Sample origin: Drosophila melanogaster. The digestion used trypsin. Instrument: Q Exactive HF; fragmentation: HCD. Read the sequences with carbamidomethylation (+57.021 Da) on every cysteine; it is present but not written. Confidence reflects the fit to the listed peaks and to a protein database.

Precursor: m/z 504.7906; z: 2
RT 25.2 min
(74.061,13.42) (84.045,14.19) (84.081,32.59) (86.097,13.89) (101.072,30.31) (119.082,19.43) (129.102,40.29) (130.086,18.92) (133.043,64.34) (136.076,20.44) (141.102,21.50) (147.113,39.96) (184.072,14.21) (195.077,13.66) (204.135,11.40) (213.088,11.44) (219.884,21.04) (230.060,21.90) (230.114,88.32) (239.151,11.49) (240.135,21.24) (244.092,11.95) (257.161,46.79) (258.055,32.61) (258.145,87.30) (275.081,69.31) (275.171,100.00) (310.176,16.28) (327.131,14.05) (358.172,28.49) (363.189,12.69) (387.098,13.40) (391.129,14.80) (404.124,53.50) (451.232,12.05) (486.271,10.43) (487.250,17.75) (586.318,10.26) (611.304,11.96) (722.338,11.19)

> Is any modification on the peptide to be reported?
No.

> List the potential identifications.
* KEAEKLYK (confidence 0.98)

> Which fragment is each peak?
147.113 (y1); 310.176 (y2); 258.145 (b2); 586.318 (b5); 129.102 (y1-H2O); 130.086 (y1-NH3); 240.135 (b2-H2O); 84.045 (imm E-H2O); 84.081 (imm K-NH3); 86.097 (imm L/I); 136.076 (imm Y)